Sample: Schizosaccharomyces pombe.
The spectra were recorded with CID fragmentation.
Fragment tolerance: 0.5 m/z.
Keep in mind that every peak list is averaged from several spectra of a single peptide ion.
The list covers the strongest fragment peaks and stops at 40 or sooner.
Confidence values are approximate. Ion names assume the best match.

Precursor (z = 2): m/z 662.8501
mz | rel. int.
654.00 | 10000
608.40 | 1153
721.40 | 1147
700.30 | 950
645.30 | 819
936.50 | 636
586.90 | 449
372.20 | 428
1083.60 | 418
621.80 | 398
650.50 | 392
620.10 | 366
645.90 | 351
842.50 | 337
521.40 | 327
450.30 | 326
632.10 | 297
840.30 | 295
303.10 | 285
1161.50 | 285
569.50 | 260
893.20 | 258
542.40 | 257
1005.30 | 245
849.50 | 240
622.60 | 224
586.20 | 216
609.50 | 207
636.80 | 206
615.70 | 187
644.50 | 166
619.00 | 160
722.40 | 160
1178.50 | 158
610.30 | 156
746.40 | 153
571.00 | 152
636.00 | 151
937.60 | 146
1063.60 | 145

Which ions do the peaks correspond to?
| m/z | ion |
|---|---|
| 303.10 | y3 +GVK |
| 450.30 | y4 +F |
| 521.40 | y5 +A |
| 608.40 | y6 +S |
| 721.40 | y7 +L |
| 849.50 | y8 +Q |
| 936.50 | y9 +S |
| 1083.60 | y10 +M(ox) |
| 542.40 | y10++ |
| 372.20 | b3-NH3 |
| 586.20 | b5-H2O |
| 700.30 | b6-NH3 |
| 1161.50 | b11-NH3 |
| 654.00 | precursor-H2O++ |
| 609.50 | y6 M+1 |
| 722.40 | y7 M+1 |
| 937.60 | y9 M+1 |

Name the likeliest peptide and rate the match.
QIM(ox)SQLSAFGVK
Certainty: 99%

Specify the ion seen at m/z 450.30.
The ion y4 gives the peak at m/z 450.30; it corresponds to the last 4 residues (FGVK), charge 1+.